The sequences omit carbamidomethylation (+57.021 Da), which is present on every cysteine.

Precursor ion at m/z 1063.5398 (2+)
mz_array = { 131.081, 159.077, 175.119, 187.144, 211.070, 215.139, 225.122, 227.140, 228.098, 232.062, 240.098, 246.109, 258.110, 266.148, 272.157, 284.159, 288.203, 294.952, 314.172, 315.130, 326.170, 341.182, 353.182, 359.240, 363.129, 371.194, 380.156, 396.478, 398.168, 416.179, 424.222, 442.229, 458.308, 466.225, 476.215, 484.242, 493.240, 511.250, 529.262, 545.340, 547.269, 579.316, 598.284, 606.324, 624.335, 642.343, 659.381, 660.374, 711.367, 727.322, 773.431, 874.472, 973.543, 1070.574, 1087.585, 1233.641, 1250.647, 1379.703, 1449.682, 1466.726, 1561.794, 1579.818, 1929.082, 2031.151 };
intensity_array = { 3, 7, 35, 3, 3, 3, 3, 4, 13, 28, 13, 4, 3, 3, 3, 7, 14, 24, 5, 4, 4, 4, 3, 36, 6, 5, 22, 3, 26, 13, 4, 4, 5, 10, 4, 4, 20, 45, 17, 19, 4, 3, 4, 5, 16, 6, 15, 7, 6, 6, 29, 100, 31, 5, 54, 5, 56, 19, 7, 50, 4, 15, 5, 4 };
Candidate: SASSTLLSEYNVTNNSVALR (prob. 99%)
PTMs: none; Molecular formula: C89H148N26O34; Intensity explained: 64%; Protein match: Cell division cycle 5-like protein (CDC5L, Q99459); Position in protein: 332-351; Protein's organism: Homo sapiens; Precursor neutral mass: 2125.065 Da; Order taken from the database: S1-A2, S4-L6
Peak annotations: a2 = 131.081 | b2 = 159.077 | y1 = 175.119 | int(TL-CO) = 187.144 | int(TL) = 215.139 | b3-H2O = 228.098 | b3 = 246.109 | y2 = 288.203 | b4-H2O = 315.130 | y3 = 359.240 | b5-H2O = 416.179 | y4 = 458.308 | b6-H2O = 529.262 | y5 = 545.340 | b6 = 547.269 | b7-H2O = 642.343 | y6 = 659.381 | y7 = 773.431 | y8 = 874.472 | y9 = 973.543 | y10 = 1087.585 | y11 = 1250.647 | y12 = 1379.703 | b14-H2O = 1449.682 | y13 = 1466.726 | y14-H2O = 1561.794 | y14 = 1579.818

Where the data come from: Sample source (organism): Homo sapiens. The fragmentation method was HCD.